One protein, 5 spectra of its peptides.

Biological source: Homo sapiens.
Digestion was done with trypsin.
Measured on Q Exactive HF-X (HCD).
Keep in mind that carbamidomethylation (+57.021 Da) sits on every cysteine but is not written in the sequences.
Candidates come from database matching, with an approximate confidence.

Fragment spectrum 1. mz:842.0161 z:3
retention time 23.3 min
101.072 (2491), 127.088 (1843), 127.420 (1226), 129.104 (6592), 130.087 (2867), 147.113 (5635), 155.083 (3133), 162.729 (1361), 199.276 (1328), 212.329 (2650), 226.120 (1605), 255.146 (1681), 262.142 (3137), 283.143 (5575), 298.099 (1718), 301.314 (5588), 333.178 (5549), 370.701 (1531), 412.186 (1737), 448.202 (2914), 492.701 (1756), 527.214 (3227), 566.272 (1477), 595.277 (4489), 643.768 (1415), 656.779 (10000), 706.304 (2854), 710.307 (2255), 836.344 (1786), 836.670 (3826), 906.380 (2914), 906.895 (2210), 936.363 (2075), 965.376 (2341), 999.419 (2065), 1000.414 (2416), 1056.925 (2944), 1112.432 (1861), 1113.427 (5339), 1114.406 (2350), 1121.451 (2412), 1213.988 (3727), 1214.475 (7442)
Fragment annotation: 147.113: y1+ +K, 262.142: y2+ +D, 333.178: y3+ +A, 448.202: y4+ +D, 595.277: y5+ +F, 710.307: y6+ +D, 1113.427: y9+ +CQD, 906.380: y16++, 999.419: y18++ +AD, 1056.925: y19++ +D, 1121.451: y20++ +E, 1213.988: y22++ +GQ, 155.083: b2+ +PG, 283.143: b3+ +Q, 412.186: b4+ +E, 527.214: b5+ +D, 492.701: b9++, 656.779: b13++, 706.304: b14++ +V, 965.376: b18++, 129.104: y1-H2O+, 130.087: y1-NH3+, 936.363: y8-NH3+, 1112.432: y20-H2O++, 127.088: a2+, 255.146: a3+, 836.344: prec-NH3+++, 101.072: Q immonium
ID: PGQEDADRDGVGDVCQDDFDADK
Est. probability: 99%

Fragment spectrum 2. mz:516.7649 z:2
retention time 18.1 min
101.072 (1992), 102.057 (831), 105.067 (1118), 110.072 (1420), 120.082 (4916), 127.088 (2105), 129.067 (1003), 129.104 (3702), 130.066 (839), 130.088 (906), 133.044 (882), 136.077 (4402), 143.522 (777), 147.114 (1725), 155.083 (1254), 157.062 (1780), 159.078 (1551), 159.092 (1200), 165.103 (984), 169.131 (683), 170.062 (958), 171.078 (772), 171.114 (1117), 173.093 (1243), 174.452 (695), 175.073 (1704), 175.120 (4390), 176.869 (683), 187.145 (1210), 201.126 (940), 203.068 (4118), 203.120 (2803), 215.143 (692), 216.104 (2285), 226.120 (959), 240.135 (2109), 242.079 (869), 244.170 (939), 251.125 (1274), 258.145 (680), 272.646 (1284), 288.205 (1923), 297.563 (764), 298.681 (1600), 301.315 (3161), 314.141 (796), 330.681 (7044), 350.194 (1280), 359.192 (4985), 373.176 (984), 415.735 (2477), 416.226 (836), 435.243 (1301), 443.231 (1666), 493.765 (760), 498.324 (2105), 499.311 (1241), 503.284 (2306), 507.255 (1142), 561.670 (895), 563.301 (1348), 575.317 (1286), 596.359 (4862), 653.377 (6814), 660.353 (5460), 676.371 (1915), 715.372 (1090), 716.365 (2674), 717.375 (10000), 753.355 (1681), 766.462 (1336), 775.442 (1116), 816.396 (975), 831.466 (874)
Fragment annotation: 175.120: y1+ +R, 288.205: y2+ +L, 435.243: y3+ +M[Oxidation], 563.301: y4+ +Q, 660.353: y5+ +P, 330.681: y5++, 717.375: y6+ +G, 359.192: y6++, 415.735: y7++ +L, 203.068: b2+ +SD, 373.176: b4+ +LG, 596.359: y5-CH4SO+, 298.681: y5-CH4SO++, 653.377: y6-CH4SO+, 766.462: y7-CH4SO+, 175.073: a2+, 101.072: Q immonium
ID: SDLGPQM[Oxidation]LR
Est. probability: 98%

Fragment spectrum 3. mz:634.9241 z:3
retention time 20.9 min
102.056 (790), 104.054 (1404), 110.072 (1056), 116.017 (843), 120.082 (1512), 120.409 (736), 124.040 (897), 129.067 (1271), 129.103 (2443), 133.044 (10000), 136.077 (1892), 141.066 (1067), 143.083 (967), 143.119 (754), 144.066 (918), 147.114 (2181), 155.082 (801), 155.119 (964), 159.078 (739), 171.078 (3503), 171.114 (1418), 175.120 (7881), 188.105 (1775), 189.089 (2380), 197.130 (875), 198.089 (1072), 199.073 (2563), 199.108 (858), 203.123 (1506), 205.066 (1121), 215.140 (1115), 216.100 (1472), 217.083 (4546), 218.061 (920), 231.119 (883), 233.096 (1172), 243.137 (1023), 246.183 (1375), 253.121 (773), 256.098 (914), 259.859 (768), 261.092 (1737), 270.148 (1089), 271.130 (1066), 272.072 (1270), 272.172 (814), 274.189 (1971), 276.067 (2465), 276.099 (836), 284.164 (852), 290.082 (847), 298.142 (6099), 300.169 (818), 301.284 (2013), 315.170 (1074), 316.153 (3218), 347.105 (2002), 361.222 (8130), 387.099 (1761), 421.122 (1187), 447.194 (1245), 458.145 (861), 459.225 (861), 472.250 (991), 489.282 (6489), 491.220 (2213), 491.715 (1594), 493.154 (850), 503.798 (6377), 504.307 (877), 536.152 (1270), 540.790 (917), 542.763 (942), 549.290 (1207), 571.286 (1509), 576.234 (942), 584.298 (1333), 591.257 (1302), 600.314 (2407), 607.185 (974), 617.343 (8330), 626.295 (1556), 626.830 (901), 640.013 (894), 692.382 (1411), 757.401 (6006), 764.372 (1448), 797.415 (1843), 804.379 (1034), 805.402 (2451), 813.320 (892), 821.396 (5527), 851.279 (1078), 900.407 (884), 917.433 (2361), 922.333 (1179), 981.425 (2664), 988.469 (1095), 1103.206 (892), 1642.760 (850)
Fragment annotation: 175.120: y1+ +R, 274.189: y2+ +V, 361.222: y3+ +S, 489.282: y4+ +Q, 617.343: y5+ +Q, 764.372: y6+ +M[Oxidation], 821.396: y7+ +G, 981.425: y8+ +C, 491.220: y8++, 217.083: b2+ +N[Deamidated]T, 316.153: b3+ +V, 447.194: b4+ +M, 576.234: b5+ +E, 922.333: b8+ +CDA, 472.250: y4-NH3+, 600.314: y5-NH3+, 300.169: y5-H2O++, 757.401: y7-CH4SO+, 804.379: y7-NH3+, 917.433: y8-CH4SO+, 988.469: y9-CH4SO+, 199.073: b2-H2O+, 298.142: b3-H2O+, 189.089: a2+, 315.170: int. QSV, 347.105: int. CDA, 421.122: int. MEC, 493.154: int. CGM[Oxidation]Q, 536.152: int. MECD, 102.056: E immonium, 104.054: M immonium, 133.044: C(cam) immonium
ID: N[Deamidated]TVMECDACGM[Oxidation]QQSVR
Est. probability: 98%

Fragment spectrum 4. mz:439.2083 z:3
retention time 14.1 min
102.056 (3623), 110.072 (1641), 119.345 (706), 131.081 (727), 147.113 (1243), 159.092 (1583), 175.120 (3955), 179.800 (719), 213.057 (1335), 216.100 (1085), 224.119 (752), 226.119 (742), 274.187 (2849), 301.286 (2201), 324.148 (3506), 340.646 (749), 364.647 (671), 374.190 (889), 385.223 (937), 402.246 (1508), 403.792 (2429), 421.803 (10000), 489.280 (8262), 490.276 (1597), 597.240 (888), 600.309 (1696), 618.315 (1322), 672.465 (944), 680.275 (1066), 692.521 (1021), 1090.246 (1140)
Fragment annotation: 175.120: y1+ +R, 274.187: y2+ +V, 402.246: y3+ +Q, 489.280: y4+ +S, 618.315: y5+ +E, 324.148: b2+ +WH, 597.240: b5+ +TGD, 385.223: y3-NH3+, 600.309: y5-H2O+, 680.275: b6-H2O+, 340.646: b6-H2O++, 216.100: int. SQ, 102.056: E immonium, 110.072: H immonium, 159.092: W immonium
ID: WHTGDTESQVR
Est. probability: 99%

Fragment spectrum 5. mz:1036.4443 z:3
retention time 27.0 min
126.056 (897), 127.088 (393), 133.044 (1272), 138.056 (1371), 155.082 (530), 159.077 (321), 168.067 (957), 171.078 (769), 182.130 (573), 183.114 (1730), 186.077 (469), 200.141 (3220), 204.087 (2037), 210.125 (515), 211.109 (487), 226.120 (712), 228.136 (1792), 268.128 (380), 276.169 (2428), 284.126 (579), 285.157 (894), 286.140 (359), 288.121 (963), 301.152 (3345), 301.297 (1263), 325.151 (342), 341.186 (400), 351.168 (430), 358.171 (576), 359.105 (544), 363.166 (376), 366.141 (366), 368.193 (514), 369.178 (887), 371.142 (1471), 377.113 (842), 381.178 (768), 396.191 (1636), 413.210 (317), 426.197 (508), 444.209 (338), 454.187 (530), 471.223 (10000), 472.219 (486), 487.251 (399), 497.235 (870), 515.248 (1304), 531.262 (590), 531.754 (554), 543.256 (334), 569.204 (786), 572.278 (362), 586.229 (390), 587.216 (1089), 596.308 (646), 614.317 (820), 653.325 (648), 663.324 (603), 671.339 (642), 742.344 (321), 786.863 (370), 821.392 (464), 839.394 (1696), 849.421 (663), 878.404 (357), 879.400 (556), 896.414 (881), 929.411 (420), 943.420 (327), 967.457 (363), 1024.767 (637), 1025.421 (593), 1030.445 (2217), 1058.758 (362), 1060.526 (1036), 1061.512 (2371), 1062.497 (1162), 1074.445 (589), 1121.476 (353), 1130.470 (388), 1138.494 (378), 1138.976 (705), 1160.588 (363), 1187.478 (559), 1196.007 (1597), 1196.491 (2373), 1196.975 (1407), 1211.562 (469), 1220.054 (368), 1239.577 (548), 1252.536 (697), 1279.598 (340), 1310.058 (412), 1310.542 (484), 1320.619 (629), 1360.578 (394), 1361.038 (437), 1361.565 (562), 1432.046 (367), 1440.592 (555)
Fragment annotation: 276.169: y2+ +TR, 663.324: y5+ +CIN, 849.421: y7+ +SV, 1061.512: y9+ +PN[Deamidated], 531.262: y9++, 1160.588: y10+ +V, 1320.619: y11+ +C, 786.863: y13++ +HN[Deamidated], 879.400: y15++ +GQ, 1074.445: y18++ +CET, 1138.976: y19++ +E, 1196.007: y20++ +N, 1252.536: y21++ +I, 1310.058: y22++ +D, 1360.578: y23++ +T, 1440.592: y24++ +C, 228.136: b2+ +QV, 572.278: y10-NH3++, 1130.470: y19-NH3++, 1187.478: y20-NH3++, 1432.046: y24-NH3++, 210.125: b2-H2O+, 211.109: b2-NH3+, 371.142: b3-NH3+, 586.229: b5-H2O+, 587.216: b5-NH3+, 200.141: a2+, 1030.445: prec-H2O+++, 288.121: int. ETG, 359.105: int. CTD-H2O, 377.113: int. CTD, 444.209: int. TDIN, 133.044: C(cam) immonium
ID: QVCTDINECETGQHN[Deamidated]CVPN[Deamidated]SVCINTR
Est. probability: 85%
Next best: QVCTDINECETGQ[Deamidated]HNCVPN[Deamidated]SVCINTR (confidence 10%)

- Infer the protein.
  Cartilage oligomeric matrix protein (COMP, P49747).

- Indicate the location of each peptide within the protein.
  SDLGPQMLR (28-36), NTVMECDACGMQQSVR (64-79), QVCTDINECETGQHNCVPNSVCINTR (176-201), PGQEDADRDGVGDVCQDDFDADK (490-512), WHTGDTESQVR (655-665).

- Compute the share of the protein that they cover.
  85 out of 757 residues (11%).